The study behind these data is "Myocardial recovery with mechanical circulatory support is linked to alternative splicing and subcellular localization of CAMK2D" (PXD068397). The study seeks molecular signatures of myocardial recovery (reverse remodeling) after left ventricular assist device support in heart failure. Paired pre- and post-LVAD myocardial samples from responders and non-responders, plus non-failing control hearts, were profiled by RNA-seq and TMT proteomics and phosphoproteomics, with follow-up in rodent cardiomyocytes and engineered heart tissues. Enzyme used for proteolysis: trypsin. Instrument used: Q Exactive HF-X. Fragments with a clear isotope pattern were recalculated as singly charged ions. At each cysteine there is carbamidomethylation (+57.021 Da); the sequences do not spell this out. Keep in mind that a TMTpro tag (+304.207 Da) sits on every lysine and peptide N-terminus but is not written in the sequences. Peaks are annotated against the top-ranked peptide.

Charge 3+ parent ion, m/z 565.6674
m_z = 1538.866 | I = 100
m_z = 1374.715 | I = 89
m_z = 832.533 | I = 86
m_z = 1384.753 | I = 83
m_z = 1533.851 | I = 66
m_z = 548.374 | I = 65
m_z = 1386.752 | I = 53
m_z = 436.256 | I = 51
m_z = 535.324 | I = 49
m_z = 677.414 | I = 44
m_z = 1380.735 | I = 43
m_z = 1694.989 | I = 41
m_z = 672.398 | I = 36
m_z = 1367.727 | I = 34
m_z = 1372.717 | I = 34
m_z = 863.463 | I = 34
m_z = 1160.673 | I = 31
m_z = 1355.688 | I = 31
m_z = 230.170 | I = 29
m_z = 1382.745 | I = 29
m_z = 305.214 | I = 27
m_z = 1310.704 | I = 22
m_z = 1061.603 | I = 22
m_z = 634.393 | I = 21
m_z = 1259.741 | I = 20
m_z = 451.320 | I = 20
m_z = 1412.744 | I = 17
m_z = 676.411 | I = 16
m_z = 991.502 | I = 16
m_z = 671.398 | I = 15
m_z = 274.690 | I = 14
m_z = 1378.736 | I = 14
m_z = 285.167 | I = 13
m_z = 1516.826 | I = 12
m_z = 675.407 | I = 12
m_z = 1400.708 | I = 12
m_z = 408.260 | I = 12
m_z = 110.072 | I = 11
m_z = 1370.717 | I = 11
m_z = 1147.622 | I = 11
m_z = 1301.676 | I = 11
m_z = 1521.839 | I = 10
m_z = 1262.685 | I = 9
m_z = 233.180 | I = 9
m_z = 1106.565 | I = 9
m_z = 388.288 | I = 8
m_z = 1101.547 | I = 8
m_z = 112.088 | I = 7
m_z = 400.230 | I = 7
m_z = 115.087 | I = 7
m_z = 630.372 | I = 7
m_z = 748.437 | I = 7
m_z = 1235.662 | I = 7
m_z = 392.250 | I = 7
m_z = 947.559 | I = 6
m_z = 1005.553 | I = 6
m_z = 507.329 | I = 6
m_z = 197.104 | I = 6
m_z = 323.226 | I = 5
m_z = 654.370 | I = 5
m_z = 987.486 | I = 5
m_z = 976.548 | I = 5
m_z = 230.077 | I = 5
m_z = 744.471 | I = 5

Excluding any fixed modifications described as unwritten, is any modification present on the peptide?
No.

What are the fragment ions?
451.320 (y1), 548.374 (y2), 274.690 (y2^2+), 832.533 (y5), 947.559 (y6), 1061.603 (y7), 1160.673 (y8), 1259.741 (y9), 630.372 (y9^2+), 436.256 (b1), 535.324 (b2), 634.393 (b3), 748.437 (b4), 863.463 (b5), 1147.622 (b8), 744.471 (y4-17), 408.260 (a1), 507.329 (a2), 1694.989 (p), 285.167 (int(AGR)), 112.088 (immonium R-17), 305.214 (intact tag)

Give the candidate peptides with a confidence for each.
MVVNDAGRPK
Match confidence: near certain

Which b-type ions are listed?
b1, b2, b3, b4, b5 and b8.

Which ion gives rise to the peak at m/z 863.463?
The signal at m/z 863.463 is annotated b5: the first 5 residues (MVVND), charge 1+.

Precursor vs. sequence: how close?
The calculated m/z equals 565.6671; accordingly, the error equals +0.5 ppm.

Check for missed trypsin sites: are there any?
None.